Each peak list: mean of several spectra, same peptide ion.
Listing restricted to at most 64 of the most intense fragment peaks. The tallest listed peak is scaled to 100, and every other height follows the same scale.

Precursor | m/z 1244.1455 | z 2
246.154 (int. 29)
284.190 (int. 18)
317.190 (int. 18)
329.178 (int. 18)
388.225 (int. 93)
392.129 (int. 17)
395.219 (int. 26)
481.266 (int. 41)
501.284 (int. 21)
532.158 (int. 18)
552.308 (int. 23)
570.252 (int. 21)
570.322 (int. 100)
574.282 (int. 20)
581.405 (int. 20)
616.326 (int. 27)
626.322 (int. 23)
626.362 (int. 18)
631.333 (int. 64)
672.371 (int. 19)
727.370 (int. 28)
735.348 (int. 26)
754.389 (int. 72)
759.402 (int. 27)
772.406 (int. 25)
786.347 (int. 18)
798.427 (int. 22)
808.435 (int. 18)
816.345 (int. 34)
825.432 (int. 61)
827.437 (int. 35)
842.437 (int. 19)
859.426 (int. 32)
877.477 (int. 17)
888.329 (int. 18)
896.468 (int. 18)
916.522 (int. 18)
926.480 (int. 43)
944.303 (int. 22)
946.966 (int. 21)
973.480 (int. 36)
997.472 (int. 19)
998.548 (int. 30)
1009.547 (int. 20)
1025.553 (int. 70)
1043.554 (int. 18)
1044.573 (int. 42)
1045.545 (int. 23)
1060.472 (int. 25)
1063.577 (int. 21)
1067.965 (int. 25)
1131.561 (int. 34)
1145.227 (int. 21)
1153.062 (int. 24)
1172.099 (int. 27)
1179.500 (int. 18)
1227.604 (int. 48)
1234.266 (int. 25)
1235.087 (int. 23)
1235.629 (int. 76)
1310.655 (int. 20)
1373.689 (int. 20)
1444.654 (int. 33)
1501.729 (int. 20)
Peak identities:
246.154: y2
317.190: y3
388.225: y4
574.282: y5
631.333: y6
859.426: y8
973.480: y9
1060.472: y10
1131.561: y11
1373.689: y13
1444.654: y14
1044.573: y21++
570.322: b6
772.406: b8
1043.554: b11
727.370: y7-NH3
842.437: y8-NH3
1227.604: y12-NH3
481.266: b5-H2O
552.308: b6-H2O
754.389: b8-H2O
825.432: b9-H2O
926.480: b10-H2O
1025.553: b11-H2O
1235.087: precursor-H2O++
1235.629: precursor-NH3++
329.178: internal IQS
Candidate peptides:
  AIQSVATTATVAELASNDLGWAAAR	0.99
Modifications: none | Matched intensity: 58% | Cleavages seen: 14 of 24 | Order not fixed by the main ion series: A1-S4, V5-A6, A9-V11, E13-L14, D18-L19, A24-R25

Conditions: Species sampled: Zea mays. Fragmentation | CID.